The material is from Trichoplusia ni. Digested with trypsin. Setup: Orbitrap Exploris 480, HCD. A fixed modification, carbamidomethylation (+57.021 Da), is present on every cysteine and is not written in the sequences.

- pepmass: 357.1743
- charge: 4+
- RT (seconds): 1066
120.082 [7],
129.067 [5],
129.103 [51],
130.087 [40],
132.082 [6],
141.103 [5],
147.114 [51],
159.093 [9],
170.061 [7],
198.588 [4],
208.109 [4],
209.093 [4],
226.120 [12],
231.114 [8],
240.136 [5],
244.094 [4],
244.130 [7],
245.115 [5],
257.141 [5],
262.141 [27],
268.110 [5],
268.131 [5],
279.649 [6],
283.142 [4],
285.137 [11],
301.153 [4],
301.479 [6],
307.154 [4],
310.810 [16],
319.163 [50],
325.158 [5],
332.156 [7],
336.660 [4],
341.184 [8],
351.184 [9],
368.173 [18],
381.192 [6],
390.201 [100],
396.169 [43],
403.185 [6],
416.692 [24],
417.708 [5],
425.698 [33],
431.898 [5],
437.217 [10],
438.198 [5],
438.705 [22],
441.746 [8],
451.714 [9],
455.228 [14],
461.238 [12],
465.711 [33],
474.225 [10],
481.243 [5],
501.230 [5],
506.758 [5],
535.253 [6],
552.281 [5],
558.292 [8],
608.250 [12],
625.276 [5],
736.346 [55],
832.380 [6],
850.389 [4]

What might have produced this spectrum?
{"EFHPDKNPAAGDK": "confident"}

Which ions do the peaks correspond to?
120.082 = F immonium, 129.067 = internal AG, 129.103 = y1-18, 130.087 = y1-17, 147.114 = y1, 198.588 = b3-18^2, 240.136 = internal PAA, 244.094 = internal AGD, 244.130 = y2-18, 245.115 = y2-17, 257.141 = internal FH-28, 262.141 = y2, 279.649 = y6^2, 283.142 = internal NPA, 285.137 = internal FH, 301.153 = y3-18, 319.163 = y3, 341.184 = internal PDK, 390.201 = y4, 396.169 = b3-18, 425.698 = b7-18^2, 455.228 = internal PDKN, 461.238 = y5, 474.225 = b8-18^2, 506.758 = y10^2, 552.281 = internal PDKNP, 558.292 = y6, 608.250 = b5-18, 736.346 = b6-18, 850.389 = b7-18

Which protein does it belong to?
DnaJ homolog subfamily A member 2-like (LOC113501015, A0A7E5WAV9), residues 31 to 43.

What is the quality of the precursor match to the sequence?
The error is -0.2 ppm relative to the theoretical m/z of 357.1744.

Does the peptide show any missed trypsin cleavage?
missed=1; after K6.

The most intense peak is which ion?
m/z 390.201 = y4; the last 4 residues (AGDK), charge 1+.